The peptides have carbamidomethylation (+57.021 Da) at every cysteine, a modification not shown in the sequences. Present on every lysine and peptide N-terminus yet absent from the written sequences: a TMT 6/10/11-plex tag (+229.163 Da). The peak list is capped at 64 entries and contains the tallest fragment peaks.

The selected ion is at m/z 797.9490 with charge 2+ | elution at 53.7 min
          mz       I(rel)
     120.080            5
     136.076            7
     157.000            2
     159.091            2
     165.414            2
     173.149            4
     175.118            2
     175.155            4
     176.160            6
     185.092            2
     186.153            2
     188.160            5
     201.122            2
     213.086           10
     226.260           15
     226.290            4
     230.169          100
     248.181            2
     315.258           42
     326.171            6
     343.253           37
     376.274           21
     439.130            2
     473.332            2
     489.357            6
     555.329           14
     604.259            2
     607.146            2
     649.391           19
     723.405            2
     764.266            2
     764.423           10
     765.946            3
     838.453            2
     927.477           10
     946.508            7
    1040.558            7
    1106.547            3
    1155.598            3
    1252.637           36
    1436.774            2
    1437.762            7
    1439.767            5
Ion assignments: y1 = 376.27, y2 = 489.36, y3 = 649.39, y4 = 764.42, y5 = 927.48, y6 = 1040.56, y7 = 1155.60, y8 = 1252.64, b1 = 343.25, b3 = 555.33, b6 = 946.51, b7 = 1106.55, a1 = 315.26, PD-CO internal = 185.09, PD internal = 213.09, PDI internal = 326.17, YDC internal = 439.13, PDIYD internal = 604.26, immonium Y = 136.08, intact tag = 230.17
Best hit: IPDIYDCIK
Confidence in the match: 99%
Competing matches: none in contention
Modifications: only the fixed ones
Formula: C67[13C]8H121N13[15N]2O20S
Theoretical neutral mass: 1593.8842 Da
Precursor error: -0.5 ppm
Share of listed intensity explained: 80%
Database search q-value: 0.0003
Species: Homo sapiens
Observed mass: 1593.883 Da

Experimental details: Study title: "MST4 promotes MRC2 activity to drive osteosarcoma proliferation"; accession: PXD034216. Sample: Homo sapiens. Recorded for this sample: strain: SaOS-2; material: osteosarcoma cells; tmt mix: MST4 overexpression and empty vector control, three replicates each. Proteins were proteolysed with trypsin. For these measurements the instrument was Orbitrap Fusion and fragmentation was done by HCD.